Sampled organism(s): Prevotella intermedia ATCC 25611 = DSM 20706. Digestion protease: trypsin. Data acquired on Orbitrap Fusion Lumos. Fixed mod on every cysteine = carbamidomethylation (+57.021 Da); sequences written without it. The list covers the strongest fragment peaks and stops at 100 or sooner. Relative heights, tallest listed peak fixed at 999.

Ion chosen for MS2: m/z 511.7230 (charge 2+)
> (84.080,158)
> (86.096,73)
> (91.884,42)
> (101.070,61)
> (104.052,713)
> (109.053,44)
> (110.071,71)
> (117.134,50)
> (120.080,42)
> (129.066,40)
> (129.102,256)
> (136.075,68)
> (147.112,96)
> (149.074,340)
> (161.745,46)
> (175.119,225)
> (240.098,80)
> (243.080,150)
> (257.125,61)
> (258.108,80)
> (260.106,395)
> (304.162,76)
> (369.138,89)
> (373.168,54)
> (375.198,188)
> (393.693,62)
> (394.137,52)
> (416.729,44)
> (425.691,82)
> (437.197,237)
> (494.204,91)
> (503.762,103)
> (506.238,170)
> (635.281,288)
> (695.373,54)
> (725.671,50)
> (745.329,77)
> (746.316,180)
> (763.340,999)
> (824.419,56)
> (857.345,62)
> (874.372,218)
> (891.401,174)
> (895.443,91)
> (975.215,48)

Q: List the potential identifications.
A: MQQEMAER, 99%

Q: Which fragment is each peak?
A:
mz,ion
175.119,y1
304.162,y2
375.198,y3
506.238,y4
635.281,y5
763.340,y6
891.401,y7
260.106,b2
745.329,y6-H2O
746.316,y6-NH3
373.168,y6-H2O++
874.372,y7-NH3
437.197,y7-H2O++
243.080,b2-NH3
240.098,internal QE-H2O
257.125,internal QQ
258.108,internal QE
101.070,Q immonium
104.052,M immonium

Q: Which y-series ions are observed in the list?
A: y1, y2, y3, y4, y5, y6 and y7.

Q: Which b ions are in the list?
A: b2.

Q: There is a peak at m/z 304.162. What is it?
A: m/z 304.162 is assigned as y2, that is, the last 2 residues (ER), charge 1+.

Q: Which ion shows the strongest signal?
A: m/z 763.340 = y6; the last 6 residues (QEMAER), charge 1+.